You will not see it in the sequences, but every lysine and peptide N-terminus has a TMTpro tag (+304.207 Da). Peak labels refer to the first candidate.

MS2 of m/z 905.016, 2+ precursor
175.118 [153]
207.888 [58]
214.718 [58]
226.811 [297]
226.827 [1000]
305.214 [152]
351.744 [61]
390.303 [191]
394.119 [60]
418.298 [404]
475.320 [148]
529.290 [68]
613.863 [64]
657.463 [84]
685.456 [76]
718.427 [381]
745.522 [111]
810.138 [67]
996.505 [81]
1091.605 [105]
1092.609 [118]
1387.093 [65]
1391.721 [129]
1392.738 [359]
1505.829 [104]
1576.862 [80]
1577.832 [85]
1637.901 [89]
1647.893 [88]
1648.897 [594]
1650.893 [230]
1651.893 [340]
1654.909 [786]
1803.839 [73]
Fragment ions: 175.118 [y1 +R]; 718.427 [y6]; 1391.721 [y12]; 418.298 [b1 +L]; 475.320 [b2 +G]; 685.456 [b4 +PI]; 1091.605 [b7 +QYD]; 390.303 [a1]; 657.463 [a4]; 305.214 [cleaved tag]; 1092.609 [b7 13C]
Best hit: LGPIQYDLVSLMR
Conf.: 99%
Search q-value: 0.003
Protein: Aminoglycoside phosphotransferase domain-containing protein (Bd0154, Q6MRD4)
Location: 227-239
Stretches of unproven order: P3-I4, Q5-D7, L8-M12

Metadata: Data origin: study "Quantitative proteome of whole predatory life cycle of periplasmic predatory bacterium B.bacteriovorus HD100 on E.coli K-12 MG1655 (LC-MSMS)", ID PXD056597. Material from Bdellovibrio bacteriovorus HD100 was analysed. Conditions of this sample: strain: HD100 and K-12 MG1655; material: cell pellet; genotype: wild type; medium: Ca/HEPES buffer. Enzyme: trypsin. MS instrument: Orbitrap Fusion Lumos.